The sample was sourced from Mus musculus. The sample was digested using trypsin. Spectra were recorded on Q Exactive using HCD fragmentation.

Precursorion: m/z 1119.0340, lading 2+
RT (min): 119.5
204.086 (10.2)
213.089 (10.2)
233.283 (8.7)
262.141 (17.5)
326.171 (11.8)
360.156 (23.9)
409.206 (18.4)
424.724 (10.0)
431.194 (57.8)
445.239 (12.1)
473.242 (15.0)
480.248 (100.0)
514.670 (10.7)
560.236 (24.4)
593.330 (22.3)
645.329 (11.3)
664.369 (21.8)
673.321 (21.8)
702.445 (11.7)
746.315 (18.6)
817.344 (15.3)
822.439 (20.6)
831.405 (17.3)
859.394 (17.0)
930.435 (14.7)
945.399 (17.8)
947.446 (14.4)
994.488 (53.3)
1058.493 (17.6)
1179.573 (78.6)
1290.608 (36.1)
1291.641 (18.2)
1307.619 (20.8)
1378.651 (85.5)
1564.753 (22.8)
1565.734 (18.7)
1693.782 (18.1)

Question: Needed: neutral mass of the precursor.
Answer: 2236.053 Da, i.e. (m/z − 1.00728) × 2.

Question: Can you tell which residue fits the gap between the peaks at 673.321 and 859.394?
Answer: With a residue mass of 186.079, tryptophan (W) matches the gap of 186.073.

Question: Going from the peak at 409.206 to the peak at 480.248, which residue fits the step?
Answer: Here the gap is 71.042, a match for alanine (A) with its residue mass of 71.037.

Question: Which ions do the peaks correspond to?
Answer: [(262.141, "y_2 +DK"), (409.206, "y_3 +F"), (480.248, "y_4 +A"), (593.330, "y_5 +I"), (664.369, "y_6 +A"), (822.439, "y_8 +AS"), (994.488, "y_10 +GD"), (1179.573, "y_12 +GQ"), (1307.619, "y_13 +Q"), (1378.651, "y_14 +A"), (1564.753, "y_15 +W"), (1693.782, "y_16 +E"), (326.171, "b_3 +LPD"), (473.242, "b_4 +F"), (673.321, "b_6 +AE"), (859.394, "b_7 +W"), (930.435, "b_8 +A"), (1058.493, "b_9 +Q"), (1290.608, "y_13-NH3"), (947.446, "y_18-H2O++"), (645.329, "a_6"), (831.405, "a_7"), (213.089, "PD internal"), (360.156, "PDF internal"), (431.194, "PDFA internal"), (560.236, "PDFAE internal"), (746.315, "PDFAEW internal")]

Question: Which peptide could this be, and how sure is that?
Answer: LPDFAEWAQGQGDASAIAFDK
Estimated probability: 99%